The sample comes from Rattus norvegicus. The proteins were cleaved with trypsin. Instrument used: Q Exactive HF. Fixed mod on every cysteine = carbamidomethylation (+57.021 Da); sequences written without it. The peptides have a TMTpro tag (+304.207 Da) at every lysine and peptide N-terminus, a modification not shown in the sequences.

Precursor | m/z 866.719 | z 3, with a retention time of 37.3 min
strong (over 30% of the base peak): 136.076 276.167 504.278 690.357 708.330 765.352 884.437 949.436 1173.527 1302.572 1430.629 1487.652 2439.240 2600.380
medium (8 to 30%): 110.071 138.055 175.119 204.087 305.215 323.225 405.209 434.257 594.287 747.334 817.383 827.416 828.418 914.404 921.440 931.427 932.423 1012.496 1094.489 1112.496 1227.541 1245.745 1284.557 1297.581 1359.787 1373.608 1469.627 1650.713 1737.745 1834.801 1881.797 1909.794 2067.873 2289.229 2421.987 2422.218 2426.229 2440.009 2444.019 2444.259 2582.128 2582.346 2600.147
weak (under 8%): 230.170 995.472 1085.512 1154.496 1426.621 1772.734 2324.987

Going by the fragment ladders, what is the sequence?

The precursor's neutral mass is 2597.135 Da, given m/z 866.719 and charge 3+.

y ladder, starting at 19.018 for water plus a proton, read from the C-terminus:
y1 175.119: +156.101 = R
y2 276.167: +101.048 = T
y3 405.209: +129.042 = E
y4 504.278: +99.069 = V
y5 690.357: +186.079 = W
y6 827.416: +137.059 = H
y7 884.437: +57.021 = G
y8 1012.496: +128.059 = Q
From the last y ion to the whole peptide (MH+): 1585.65 = a gap, not read here

Take a proton (1.007) as the start and read the b series from the N-terminus:
b1 434.257: +433.250 = E with the terminal +304.21
b2 594.287: +160.030 = C(+57.02)
b3 708.330: +114.043 = N
b4 765.352: +57.022 = G
b6 949.436: +184.084 = a gap that may be P + S (this step gives no order)
b7 1112.496: +163.060 = Y
b 1297.581: +185.085 = a gap that may be A + N, or G + Q (this step gives no order)
b 1426.621: +129.040 = E

Given the precursor mass, the b ion at 1426.621 and the y ion at 1012.496 break bonds that are 160.03 apart: C(+57.02)

From these steps alone: ECNG[184.084 Da]Y[185.085 Da]ECQGHWVETR.

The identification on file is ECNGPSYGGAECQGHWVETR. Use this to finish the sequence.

Gap 184.084 -> PS (184.085)
Gap 185.085 -> GGA (185.080)
The peptide's calculated mass is 2597.135 Da.

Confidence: 99%
Peak labels: b4 (765.352), y5 (690.357), y7 (884.437), immonium Y (136.076), b6 (949.436), y2 (276.167), b3 (708.330), y4 (504.278), b1 (434.257), y8 (1012.496), y3 (405.209), b2 (594.287), immonium H (110.071), b7 (1112.496), y1 (175.119), a6 (921.440), b10 (1297.581), b7-H2O (1094.489), b6-H2O (931.427), y13-NH3 (1469.627), y6 (827.416), whole tag (305.215), b4-H2O (747.334), b11 (1426.621), y8-NH3 (995.472)